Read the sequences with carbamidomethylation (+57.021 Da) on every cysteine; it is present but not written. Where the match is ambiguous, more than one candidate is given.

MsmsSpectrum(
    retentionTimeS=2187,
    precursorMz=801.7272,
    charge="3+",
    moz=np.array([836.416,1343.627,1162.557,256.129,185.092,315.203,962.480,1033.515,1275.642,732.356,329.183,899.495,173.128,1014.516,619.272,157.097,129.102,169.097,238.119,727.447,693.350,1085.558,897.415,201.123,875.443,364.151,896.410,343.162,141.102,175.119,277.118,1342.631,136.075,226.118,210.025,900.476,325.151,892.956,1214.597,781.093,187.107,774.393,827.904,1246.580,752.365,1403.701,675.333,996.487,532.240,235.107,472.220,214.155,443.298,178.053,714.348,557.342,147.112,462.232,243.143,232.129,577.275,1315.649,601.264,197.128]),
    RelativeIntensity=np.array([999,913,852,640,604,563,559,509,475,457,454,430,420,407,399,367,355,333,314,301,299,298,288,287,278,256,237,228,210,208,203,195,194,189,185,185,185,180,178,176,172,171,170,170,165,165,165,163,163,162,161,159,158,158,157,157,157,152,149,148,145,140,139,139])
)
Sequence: SPASFEIPASTTEADGDGLNKPAK - 0.99
Chemical formula: C103H163N27O39
Monoisotopic mass: 2402.1601 Da
Precursor error: -0.2 ppm
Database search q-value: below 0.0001
Protein match: Transforming acidic coiled-coil-containing protein 2 (Tacc2, Q9JJG0)
Position in protein: 587-610
Residues the ladder does not order: S1-P2, F5-E6, P8-A9, S10-T11, G16-D17, G18-L19, P22-A23
Fragment assignments: y17++ = 836.416; b3+ = 256.129; b2+ = 185.092; y3+ = 315.203; b7+ = 732.356; y9+ = 899.495; y10+ = 1014.516; b6+ = 619.272; a2+ = 157.097; y1-H2O+ = 129.102; internal PA = 169.097; b3-H2O+ = 238.119; y7+ = 727.447; y11+ = 1085.558; y2-NH3+ = 201.123; internal SFE = 364.151; b4+ = 343.162; internal PA-CO = 141.102; internal FE = 277.118; b4-H2O+ = 325.151; y18++ = 892.956; y12+ = 1214.597; y17-NH3++ = 827.904; y15++ = 752.365; internal PASFE = 532.240; internal SF = 235.107; b5-H2O+ = 472.220; y4+ = 443.298; b7-H2O+ = 714.348; y5+ = 557.342; y1+ = 147.112; internal NK = 243.143; y13+ = 1315.649; b6-H2O+ = 601.264
Likely interfering peptide: TVQIEASTVEIEER (2+, m/z 802.41): y1+ = 175.119; b3+ = 329.183; y5+ = 675.333; y7+ = 875.443; y8+ = 962.480; y9+ = 1033.515; y10+ = 1162.557; y11+ = 1275.642; y12+ = 1403.701

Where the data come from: Sample origin: Mus musculus. Recorded for this sample: material: keratinocytes; genotype: Cre-inducible TurboID-MAP3K1 transgenic. Cleavage enzyme: trypsin. For these measurements the instrument was Orbitrap Eclipse and fragmentation was done by HCD.